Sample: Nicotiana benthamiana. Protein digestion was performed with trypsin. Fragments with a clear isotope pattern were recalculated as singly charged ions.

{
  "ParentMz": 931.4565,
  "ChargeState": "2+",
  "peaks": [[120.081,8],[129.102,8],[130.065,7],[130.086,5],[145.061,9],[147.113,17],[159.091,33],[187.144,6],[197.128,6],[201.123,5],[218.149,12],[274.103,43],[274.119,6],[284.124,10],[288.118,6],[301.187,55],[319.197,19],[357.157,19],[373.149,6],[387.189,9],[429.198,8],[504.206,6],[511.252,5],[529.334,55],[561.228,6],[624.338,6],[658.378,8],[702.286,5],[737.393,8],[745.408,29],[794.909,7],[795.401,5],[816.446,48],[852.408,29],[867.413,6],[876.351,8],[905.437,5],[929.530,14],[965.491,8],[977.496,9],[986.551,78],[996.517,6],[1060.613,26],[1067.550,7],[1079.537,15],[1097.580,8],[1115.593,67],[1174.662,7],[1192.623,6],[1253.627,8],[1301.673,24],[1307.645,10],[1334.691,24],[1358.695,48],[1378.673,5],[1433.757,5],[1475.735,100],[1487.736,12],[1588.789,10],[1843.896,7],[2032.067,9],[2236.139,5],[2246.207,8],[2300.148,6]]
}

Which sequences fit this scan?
{"WSTEGWEGLASEPITAK": "90%"}

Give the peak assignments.
y1-H2O = 129.102, y1-NH3 = 130.086, y1 = 147.113, imm W = 159.091, y2-NH3 = 201.123, y2 = 218.149, b2 = 274.119, internal TEG = 288.118, y3-H2O = 301.187, y3 = 319.197, b3-H2O = 357.157, internal EGW = 373.149, b4 = 504.206, y5 = 529.334, b5 = 561.228, y6 = 658.378, y7 = 745.408, y8 = 816.446, b7 = 876.351, y9 = 929.530, y10 = 986.551, y11-H2O = 1097.580, y11 = 1115.593, y12 = 1301.673, y13 = 1358.695, y14 = 1487.736, y15 = 1588.789

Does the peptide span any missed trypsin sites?
Missed sites: 0.

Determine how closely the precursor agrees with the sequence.
Referenced to the computed m/z of 931.4520, the error is +4.9 ppm.

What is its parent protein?
Uncharacterized protein LOC107767205 (LOC107767205, A0AC58UU74, Nicotiana tabacum), residues 420 to 436.